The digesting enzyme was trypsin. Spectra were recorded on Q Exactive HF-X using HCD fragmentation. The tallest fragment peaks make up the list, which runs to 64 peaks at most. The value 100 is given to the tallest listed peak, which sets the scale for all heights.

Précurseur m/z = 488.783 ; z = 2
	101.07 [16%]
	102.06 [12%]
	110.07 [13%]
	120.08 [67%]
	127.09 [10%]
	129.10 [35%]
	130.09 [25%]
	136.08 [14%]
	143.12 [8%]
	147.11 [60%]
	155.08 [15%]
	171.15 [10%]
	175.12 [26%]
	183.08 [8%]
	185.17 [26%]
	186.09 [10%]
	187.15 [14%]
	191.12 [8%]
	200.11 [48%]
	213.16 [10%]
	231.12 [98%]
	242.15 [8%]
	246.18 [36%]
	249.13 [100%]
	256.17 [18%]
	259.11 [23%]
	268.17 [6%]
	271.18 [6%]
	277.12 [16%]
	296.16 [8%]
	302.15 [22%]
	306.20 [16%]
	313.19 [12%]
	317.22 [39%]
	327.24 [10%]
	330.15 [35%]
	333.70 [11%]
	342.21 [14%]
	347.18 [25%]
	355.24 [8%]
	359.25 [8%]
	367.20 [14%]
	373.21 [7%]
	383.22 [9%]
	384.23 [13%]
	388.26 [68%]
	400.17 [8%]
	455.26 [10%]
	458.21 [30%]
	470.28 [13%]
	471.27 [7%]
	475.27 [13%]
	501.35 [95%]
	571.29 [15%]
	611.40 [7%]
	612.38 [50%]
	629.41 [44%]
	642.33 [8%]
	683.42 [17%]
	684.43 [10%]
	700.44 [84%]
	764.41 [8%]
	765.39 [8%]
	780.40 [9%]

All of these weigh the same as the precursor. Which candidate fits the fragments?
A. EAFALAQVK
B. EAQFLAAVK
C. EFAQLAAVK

C = EFAQLAAVK. b and y ions matched to peaks: 3 for A, 5 for B and 8 for C.

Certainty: confident, 99%
What each peak is:
  147.11 y1+
  246.18 y2+
  317.22 y3+
  388.26 y4+
  501.35 y5+
  629.41 y6+
  700.44 y7+
  277.12 b2+
  129.10 y1-H2O+
  130.09 y1-NH3+
  612.38 y6-NH3+
  683.42 y7-NH3+
  342.21 y7-NH3++
  259.11 b2-H2O+
  330.15 b3-H2O+
  458.21 b4-H2O+
  571.29 b5-H2O+
  642.33 b6-H2O+
  102.06 a1+
  249.13 a2+
  200.11 internal-AQ
  242.15 internal-QL
  256.17 internal-LAA
  313.19 internal-AQL
  347.18 internal-FAQ
  355.24 internal-LAAV
  384.23 internal-AQLA
  101.07 imm(Q)
  120.08 imm(F)